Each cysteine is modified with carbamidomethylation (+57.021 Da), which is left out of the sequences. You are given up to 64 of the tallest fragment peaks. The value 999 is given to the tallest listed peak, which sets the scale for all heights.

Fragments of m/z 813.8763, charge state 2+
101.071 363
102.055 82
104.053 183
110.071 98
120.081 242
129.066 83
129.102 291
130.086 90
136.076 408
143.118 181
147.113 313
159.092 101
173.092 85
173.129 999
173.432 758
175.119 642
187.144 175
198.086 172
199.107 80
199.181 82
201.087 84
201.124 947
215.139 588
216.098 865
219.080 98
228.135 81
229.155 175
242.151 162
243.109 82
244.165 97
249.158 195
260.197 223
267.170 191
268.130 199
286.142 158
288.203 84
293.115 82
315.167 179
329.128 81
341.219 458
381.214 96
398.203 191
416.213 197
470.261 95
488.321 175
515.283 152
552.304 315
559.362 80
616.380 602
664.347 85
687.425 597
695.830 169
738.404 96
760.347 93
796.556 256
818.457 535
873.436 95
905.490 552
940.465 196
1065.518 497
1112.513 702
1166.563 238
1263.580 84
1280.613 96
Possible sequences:
1) MSQNTCSMAGASILR: high
Mods: only the fixed ones; Chemical formula: C63H111N21O23S3; Matched intensity: 33%; Backbone bonds with an ion: 11 of 14; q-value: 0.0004; Residues whose order the peaks leave open: M1-S2, M8-A9, S12-I13
Peak annotations: 101.071 is immonium Q, 104.053 is immonium M, 175.119 is y1+, 198.086 is internal-GAS-H2O, 216.098 is internal-GAS, 219.080 is b2+, 288.203 is y2+, 329.128 is b3-H2O+, 488.321 is y4+, 559.362 is y5+, 616.380 is y6+, 695.830 is y13-H2O++, 818.457 is y8+, 905.490 is y9+, 1065.518 is y10+, 1166.563 is y11+, 1263.580 is y12-NH3+, 1280.613 is y12+

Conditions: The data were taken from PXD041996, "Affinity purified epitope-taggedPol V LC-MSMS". Sample origin: Arabidopsis thaliana. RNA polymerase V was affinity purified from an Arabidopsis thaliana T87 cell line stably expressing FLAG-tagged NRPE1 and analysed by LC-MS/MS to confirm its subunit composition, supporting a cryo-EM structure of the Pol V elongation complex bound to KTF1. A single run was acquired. Experimental condition: strain: T87 cell line; material: cultured cells; genotype: stably expressing 3xFLAG-10xHis-NRPE1 and GFP; extract: anti-FLAG affinity purified Pol V complex; medium: JPL3 medium. The digestion used trypsin. Which instrument and fragmentation? Q Exactive and HCD.